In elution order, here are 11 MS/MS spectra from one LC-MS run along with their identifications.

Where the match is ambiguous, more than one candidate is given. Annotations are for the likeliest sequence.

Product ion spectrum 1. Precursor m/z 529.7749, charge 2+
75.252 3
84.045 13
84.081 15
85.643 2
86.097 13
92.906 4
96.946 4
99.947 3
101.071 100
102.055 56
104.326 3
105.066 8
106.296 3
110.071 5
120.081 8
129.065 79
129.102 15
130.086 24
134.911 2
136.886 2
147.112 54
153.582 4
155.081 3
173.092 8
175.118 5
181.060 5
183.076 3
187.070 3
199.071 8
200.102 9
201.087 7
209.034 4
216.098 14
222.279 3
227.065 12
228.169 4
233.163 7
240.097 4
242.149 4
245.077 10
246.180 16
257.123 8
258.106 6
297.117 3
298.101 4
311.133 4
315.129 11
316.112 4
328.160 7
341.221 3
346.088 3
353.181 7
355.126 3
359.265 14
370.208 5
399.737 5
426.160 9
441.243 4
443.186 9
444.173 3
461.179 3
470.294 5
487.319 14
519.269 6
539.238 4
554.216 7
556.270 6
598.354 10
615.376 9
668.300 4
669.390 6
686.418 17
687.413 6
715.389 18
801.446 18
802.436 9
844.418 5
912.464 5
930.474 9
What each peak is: 147.112 [y1 +K] | 246.180 [y2 +V] | 359.265 [y3 +L] | 487.319 [y4 +Q] | 615.376 [y5 +Q] | 686.418 [y6 +A] | 801.446 [y7 +D] | 930.474 [y8 +E] | 129.065 [b2 +GA] | 258.106 [b3 +E] | 444.173 [b5 +DA] | 129.102 [y1-H2O] | 130.086 [y1-NH3] | 228.169 [y2-H2O] | 470.294 [y4-NH3] | 598.354 [y5-NH3] | 669.390 [y6-NH3] | 912.464 [y8-H2O] | 240.097 [b3-H2O] | 355.126 [b4-H2O] | 426.160 [b5-H2O] | 554.216 [b6-H2O] | 101.071 [a2] | 173.092 [int(AE-CO)] | 183.076 [int(AE-H2O)] | 187.070 [int(DA)] | 200.102 [int(AQ)] | 201.087 [int(AE)] | 227.065 [int(ED-H2O)] | 242.149 [int(QL)] | 245.077 [int(ED)] | 257.123 [int(QQ)] | 298.101 [int(AED-H2O)] | 315.129 [int(DAQ)] | 316.112 [int(AED)] | 328.160 [int(AQQ)] | 370.208 [int(QQL)] | 441.243 [int(AQQL)] | 443.186 [int(DAQQ)] | 84.045 [imm E-H2O] | 84.081 [imm K-NH3] | 86.097 [imm L/I] | 102.055 [imm E]
Ranked matches:
1. GAEDAQQLVK	99%
Theoretical neutral mass: 1057.5404 Da | Precursor mass error: -4.9 ppm | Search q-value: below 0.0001 | Species: Nitrospira moscoviensis | Order not fixed by the main ion series: G1-A2

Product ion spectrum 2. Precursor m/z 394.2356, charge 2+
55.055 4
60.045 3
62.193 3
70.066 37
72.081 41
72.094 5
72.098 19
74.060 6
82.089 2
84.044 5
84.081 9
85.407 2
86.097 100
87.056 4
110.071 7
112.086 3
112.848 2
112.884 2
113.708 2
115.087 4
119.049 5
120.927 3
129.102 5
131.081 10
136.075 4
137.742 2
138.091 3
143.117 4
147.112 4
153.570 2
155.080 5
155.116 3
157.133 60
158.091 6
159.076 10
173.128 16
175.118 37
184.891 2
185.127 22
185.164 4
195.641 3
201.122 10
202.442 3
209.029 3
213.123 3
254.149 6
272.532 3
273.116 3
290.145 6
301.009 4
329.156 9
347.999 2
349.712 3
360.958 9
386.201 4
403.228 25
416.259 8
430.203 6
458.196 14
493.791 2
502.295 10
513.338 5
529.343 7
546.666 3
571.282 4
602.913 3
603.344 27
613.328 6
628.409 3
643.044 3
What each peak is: 175.118 [y1 +R] | 290.145 [y2 +D] | 403.228 [y3 +L] | 502.295 [y4 +V] | 603.344 [y5 +T] | 185.127 [b2 +AL] | 158.091 [y1-NH3] | 273.116 [y2-NH3] | 386.201 [y3-NH3] | 349.712 [y6-H2O^2] | 157.133 [a2] | 173.128 [int(TV-CO)] | 201.122 [int(TV)] | 72.081 [imm V] | 74.060 [imm T] | 86.097 [imm L/I] | 112.086 [imm R-NH3]
Ranked matches:
1. ALTVLDR	98%
Theoretical neutral mass: 786.4600 Da | Precursor mass error: -4.2 ppm | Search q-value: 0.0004 | Species: Nitrospira moscoviensis | Order not fixed by the main ion series: A1-L2
Likely interfering peptide: RGDELPPGVIK (3+, m/z 394.23): 147.112 [y1] | 329.156 [b3] | 458.196 [b4] | 513.338 [y5] | 571.282 [b5]

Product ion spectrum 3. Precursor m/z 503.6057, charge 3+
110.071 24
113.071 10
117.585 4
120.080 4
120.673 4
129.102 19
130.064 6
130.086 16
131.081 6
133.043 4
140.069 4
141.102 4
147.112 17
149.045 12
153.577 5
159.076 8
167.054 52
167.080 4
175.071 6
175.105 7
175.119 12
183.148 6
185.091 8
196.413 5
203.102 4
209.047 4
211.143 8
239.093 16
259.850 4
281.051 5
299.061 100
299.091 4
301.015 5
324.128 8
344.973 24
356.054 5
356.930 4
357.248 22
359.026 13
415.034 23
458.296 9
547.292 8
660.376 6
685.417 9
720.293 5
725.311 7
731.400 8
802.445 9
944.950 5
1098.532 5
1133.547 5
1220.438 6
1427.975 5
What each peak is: 147.112 [y1 +K] | 357.248 [y3 +PL] | 458.296 [y4 +T] | 685.417 [y6 +NL] | 159.076 [b2 +GT] | 725.311 [b8] | 129.102 [y1-H2O] | 130.086 [y1-NH3] | 131.081 [a2] | 324.128 [int(ADH)] | 110.071 [imm H]
Ranked matches:
1. GTADHVSGVNLTPLK	90%
Theoretical neutral mass: 1507.7995 Da | Precursor mass error: -2.8 ppm | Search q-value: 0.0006 | Species: Nitrospira moscoviensis | Order not fixed by the main ion series: G1-T2, A3-G8, N10-L11, P13-L14

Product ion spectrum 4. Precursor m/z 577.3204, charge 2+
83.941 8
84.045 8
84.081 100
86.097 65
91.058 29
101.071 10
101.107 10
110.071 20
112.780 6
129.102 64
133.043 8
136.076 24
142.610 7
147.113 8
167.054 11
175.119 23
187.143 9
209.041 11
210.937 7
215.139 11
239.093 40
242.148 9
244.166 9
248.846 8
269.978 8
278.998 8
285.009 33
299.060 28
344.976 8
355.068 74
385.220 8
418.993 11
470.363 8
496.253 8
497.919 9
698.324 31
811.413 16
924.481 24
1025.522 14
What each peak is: 175.119 [y1 +R] | 698.324 [y6] | 811.413 [y7 +I] | 924.481 [y8 +L] | 101.107 [a1] | 84.081 [imm K-NH3] | 86.097 [imm L/I]
Ranked matches:
1. KTLISASMFR	90%
Theoretical neutral mass: 1152.6325 Da | Precursor mass error: -5.4 ppm | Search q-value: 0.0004 | Species: Nitrospira moscoviensis | Order not fixed by the main ion series: K1-T2, S5-F9

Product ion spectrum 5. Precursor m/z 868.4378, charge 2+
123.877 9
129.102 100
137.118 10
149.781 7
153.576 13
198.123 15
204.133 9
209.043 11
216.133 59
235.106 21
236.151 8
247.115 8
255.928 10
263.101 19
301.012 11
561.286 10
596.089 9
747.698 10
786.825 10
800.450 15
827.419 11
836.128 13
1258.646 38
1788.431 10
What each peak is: 204.133 [y2 +GK] | 561.286 [y5 +EVE] | 1258.646 [y12] | 263.101 [b2 +DF] | 129.102 [y1-H2O] | 235.106 [a2]
Ranked matches:
1. DFSKPGTELTVEVEGK	90%
Theoretical neutral mass: 1734.8676 Da | Precursor mass error: -3.8 ppm | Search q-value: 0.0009 | Species: Nitrospira moscoviensis | Order not fixed by the main ion series: D1-F2, S3-K4, P5-V11, E12-E14, G15-K16

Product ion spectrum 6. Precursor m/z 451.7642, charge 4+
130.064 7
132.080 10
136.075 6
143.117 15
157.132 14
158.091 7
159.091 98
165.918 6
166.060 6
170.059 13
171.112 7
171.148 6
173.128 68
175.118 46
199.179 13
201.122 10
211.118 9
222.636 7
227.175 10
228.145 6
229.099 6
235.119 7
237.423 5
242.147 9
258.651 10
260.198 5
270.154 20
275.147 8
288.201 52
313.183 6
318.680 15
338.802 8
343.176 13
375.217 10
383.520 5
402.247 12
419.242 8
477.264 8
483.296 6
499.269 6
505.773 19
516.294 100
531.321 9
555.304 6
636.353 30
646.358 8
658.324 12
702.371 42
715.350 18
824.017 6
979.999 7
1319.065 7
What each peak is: 175.118 [y1 +R] | 288.201 [y2 +L] | 531.321 [y4 +KD] | 646.358 [y5 +D] | 477.264 [y8^2 +GIH] | 505.773 [y9^2 +G] | 555.304 [y10^2 +V] | 242.147 [b3 +ALG] | 483.296 [b6 +IAG] | 158.091 [y1-NH3] | 157.132 [a2]
Ranked matches:
1. ALGIAGLVVGGIHDKDLR	99%
Theoretical neutral mass: 1803.0367 Da | Precursor mass error: -5.0 ppm | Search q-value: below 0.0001 | Species: Nitrospira moscoviensis | Order not fixed by the main ion series: A1-G3, I4-G6, L7-V8, G11-H13, K15-D16

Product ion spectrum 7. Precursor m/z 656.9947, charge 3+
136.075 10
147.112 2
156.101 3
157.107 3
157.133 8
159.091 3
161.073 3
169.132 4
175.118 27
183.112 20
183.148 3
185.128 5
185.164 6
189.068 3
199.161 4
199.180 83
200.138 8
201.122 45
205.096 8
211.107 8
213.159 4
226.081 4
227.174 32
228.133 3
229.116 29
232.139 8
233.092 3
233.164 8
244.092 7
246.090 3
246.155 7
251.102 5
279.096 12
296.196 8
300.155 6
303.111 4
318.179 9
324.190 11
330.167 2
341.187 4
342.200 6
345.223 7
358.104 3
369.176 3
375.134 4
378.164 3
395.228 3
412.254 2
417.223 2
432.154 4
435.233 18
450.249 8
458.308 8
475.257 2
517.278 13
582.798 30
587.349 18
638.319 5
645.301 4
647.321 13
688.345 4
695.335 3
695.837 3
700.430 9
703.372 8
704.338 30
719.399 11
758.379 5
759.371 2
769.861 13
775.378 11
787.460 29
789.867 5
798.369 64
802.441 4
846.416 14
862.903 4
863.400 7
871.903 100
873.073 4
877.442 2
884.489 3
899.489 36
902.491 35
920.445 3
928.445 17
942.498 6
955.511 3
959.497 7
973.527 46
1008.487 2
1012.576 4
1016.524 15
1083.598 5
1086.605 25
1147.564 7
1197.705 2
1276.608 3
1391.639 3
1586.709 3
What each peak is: 175.118 [y1 +R] | 435.233 [y3 +PY] | 517.278 [y9^2] | 582.798 [y10^2 +M] | 647.321 [y11^2 +E] | 704.338 [y12^2 +N] | 769.861 [y13^2 +M] | 798.369 [y14^2 +G] | 871.903 [y15^2 +F] | 928.445 [y16^2 +L] | 227.174 [b2 +IL] | 157.107 [y1-H2O] | 417.223 [y3-H2O] | 688.345 [y5-NH3] | 775.378 [y6-NH3] | 846.416 [y7-NH3] | 959.497 [y8-NH3] | 1016.524 [y9-NH3] | 1147.564 [y10-NH3] | 1276.608 [y11-NH3] | 638.319 [y11-H2O^2] | 695.335 [y12-H2O^2] | 862.903 [y15-H2O^2] | 863.400 [y15-NH3^2] | 199.180 [a2] | 157.133 [int(LA-CO)] | 161.073 [int(GM-CO)] | 185.128 [int(LA)] | 189.068 [int(GM)] | 205.096 [int(FG)] | 226.081 [int(NE-H2O)] | 244.092 [int(NE)] | 246.090 [int(MN)] | 303.111 [int(GMN)] | 318.179 [int(LFG)] | 375.134 [int(MNE)] | 432.154 [int(GMNE)] | 136.075 [imm Y] | 695.837 [y12-H2O^2 13C]
Ranked matches:
1. ILFGMNEMGLASNRPYR	99%
Theoretical neutral mass: 1967.9710 Da | Precursor mass error: -4.4 ppm | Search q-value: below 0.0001 | Species: Nitrospira moscoviensis | Order not fixed by the main ion series: G9-R14, P15-Y16
Likely interfering peptide: EVIADSIELVAR (2+, m/z 657.86): 229.116 [b2] | 246.155 [y2] | 342.200 [b3] | 345.223 [y3] | 458.308 [y4] | 587.349 [y5] | 700.430 [y6] | 787.460 [y7] | 902.491 [y8] | 973.527 [y9] | 1086.605 [y10]

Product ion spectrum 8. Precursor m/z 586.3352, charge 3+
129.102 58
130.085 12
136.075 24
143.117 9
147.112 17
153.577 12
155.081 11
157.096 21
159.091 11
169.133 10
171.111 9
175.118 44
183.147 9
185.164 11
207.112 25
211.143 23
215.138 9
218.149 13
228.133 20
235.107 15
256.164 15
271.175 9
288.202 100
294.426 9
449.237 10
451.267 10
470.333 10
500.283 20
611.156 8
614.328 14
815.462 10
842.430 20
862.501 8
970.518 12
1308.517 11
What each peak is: 175.118 [y1 +R] | 288.202 [y2 +L] | 500.283 [y4 +PD] | 842.430 [y7 +ENV] | 970.518 [y8 +K] | 157.096 [b2 +VG] | 256.164 [b3 +V] | 271.175 [y2-NH3] | 129.102 [a2] | 143.117 [int(LG-CO)] | 171.111 [int(LG)] | 215.138 [int(LT)]
Ranked matches:
1. VGVLGLTFKENVPDLR	90%
Theoretical neutral mass: 1755.9883 Da | Precursor mass error: -2.6 ppm | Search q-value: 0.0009 | Species: Nitrospira moscoviensis | Order not fixed by the main ion series: V1-G2, L4-F8, E10-V12, P13-D14

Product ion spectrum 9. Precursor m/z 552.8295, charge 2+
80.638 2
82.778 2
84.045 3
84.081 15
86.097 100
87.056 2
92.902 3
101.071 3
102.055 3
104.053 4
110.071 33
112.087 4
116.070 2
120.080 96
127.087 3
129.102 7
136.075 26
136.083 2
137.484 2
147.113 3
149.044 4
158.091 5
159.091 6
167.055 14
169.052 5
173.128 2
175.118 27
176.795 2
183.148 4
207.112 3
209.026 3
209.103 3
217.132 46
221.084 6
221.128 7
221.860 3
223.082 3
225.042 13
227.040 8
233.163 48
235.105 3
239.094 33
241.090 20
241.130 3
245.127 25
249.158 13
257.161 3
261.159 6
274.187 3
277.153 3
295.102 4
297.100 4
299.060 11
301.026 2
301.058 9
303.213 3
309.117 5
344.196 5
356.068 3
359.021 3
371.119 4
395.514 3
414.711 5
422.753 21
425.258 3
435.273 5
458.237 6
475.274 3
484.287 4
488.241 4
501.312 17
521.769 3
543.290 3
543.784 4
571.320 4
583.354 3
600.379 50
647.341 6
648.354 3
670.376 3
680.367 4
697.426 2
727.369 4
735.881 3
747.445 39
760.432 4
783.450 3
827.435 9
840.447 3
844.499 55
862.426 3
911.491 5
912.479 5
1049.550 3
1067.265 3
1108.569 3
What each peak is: 175.118 [y1 +R] | 274.187 [y2 +V] | 501.312 [y4 +NL] | 600.379 [y5 +V] | 747.445 [y6 +F] | 844.499 [y7 +P] | 422.753 [y7^2] | 261.159 [b2 +FL] | 158.091 [y1-NH3] | 257.161 [y2-NH3] | 484.287 [y4-NH3] | 583.354 [y5-NH3] | 233.163 [a2] | 217.132 [int(PF-CO)] | 245.127 [int(PF)] | 344.196 [int(PFV)] | 458.237 [int(PFVN)] | 571.320 [int(PFVNL)] | 86.097 [imm L/I] | 87.056 [imm N] | 112.087 [imm R-NH3] | 120.080 [imm F]
Ranked matches:
1. FLPFVNLVR	99%
Theoretical neutral mass: 1103.6492 Da | Precursor mass error: -4.3 ppm | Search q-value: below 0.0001 | Species: Nitrospira moscoviensis | Order not fixed by the main ion series: F1-L2, N6-L7

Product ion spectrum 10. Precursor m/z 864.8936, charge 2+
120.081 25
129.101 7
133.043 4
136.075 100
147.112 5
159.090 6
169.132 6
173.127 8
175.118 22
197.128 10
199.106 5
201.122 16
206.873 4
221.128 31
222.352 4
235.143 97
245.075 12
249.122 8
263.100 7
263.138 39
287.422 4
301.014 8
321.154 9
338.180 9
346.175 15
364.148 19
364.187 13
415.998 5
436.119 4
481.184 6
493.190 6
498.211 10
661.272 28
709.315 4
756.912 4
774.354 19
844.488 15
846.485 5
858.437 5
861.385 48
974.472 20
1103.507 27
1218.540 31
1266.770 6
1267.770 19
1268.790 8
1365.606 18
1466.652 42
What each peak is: 175.118 [y1 +R] | 338.180 [y2 +Y] | 498.211 [y3 +C(+57.02)] | 661.272 [y4 +Y] | 774.354 [y5 +L] | 861.385 [y6 +S] | 974.472 [y7 +L] | 1103.507 [y8 +E] | 1218.540 [y9 +D] | 1365.606 [y10 +F] | 1466.652 [y11 +T] | 263.138 [b2 +YV] | 364.187 [b3 +T] | 321.154 [y2-NH3] | 481.184 [y3-NH3] | 346.175 [b3-H2O] | 235.143 [a2] | 173.127 [int(VT-CO)] | 201.122 [int(VT)] | 221.128 [int(TF-CO)] | 245.075 [int(DE)] | 249.122 [int(TF)] | 263.100 [int(FD)] | 364.148 [int(TFD)] | 493.190 [int(TFDE)] | 120.081 [imm F] | 133.043 [imm C(cam)] | 136.075 [imm Y]
Ranked matches:
1. YVTFDELSLYC(+57.02)YR	99%
Theoretical neutral mass: 1727.7865 Da | Precursor mass error: -8.0 ppm | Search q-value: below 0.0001 | Species: Nitrospira moscoviensis | Order not fixed by the main ion series: Y1-V2

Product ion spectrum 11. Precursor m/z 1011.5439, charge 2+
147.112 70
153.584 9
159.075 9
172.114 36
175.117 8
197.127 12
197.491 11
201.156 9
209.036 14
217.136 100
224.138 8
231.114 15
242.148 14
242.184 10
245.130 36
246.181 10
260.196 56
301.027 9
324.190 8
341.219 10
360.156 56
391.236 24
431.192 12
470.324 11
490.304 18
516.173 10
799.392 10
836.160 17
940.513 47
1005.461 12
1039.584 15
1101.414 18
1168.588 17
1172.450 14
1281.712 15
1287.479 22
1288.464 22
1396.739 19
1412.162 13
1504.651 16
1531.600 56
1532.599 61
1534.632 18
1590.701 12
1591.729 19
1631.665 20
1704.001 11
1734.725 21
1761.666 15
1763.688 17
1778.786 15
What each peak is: 175.117 [y1 +R] | 940.513 [y8] | 1039.584 [y9 +V] | 1281.712 [y11 +LE] | 1396.739 [y12 +D] | 242.148 [b2 +QL] | 341.219 [b3 +V] | 224.138 [b2-H2O] | 324.190 [b3-NH3]
Ranked matches:
1. QLVDGLDLEVPQVQIEAR	90%
Theoretical neutral mass: 2021.0793 Da | Precursor mass error: -3.0 ppm | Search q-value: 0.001 | Species: Nitrospira moscoviensis | Order not fixed by the main ion series: Q1-L2, D4-L6, L8-E9, P11-A17

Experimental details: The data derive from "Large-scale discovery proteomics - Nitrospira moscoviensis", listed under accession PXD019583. In terms of species, the sample is from Nitrospira moscoviensis. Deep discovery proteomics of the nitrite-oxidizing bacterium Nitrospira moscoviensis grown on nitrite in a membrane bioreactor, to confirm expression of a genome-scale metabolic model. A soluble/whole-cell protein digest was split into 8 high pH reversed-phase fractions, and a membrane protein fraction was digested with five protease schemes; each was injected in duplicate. Conditions of this sample: run type: fraction series; strain: M-1; genome: NZ_CP011801.1; material: cells; medium: NOB mineral salts medium with nitrite; setting: membrane bioreactor, steady state; extract: soluble protein fraction, high pH reversed-phase fractionated; fraction: high pH fraction 8. Enzymatic digestion was performed using trypsin. Run on Q Exactive.